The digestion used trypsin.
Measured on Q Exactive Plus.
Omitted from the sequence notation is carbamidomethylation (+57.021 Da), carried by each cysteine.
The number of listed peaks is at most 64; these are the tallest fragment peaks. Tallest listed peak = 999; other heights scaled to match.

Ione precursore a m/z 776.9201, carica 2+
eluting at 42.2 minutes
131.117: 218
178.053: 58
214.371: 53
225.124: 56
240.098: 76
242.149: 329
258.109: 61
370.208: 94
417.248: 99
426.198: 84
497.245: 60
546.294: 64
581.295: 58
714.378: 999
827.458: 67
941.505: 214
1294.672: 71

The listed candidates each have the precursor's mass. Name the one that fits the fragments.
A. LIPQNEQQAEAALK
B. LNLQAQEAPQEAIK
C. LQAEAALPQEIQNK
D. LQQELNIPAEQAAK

LQQELNIPAEQAAK, labeled D. How many b and y ions match? 0 for A, 0 for B, 1 for C and 7 for D.

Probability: 0.99
Annotation: {"y7": 714.378, "b2": 242.149, "y9": 941.505, "y4": 417.248, "b3": 370.208, "PAEQ internal": 426.198, "QE-18 internal": 240.098, "y12-17": 1294.672, "y8": 827.458, "y5": 546.294, "QE internal": 258.109, "b2-17": 225.124}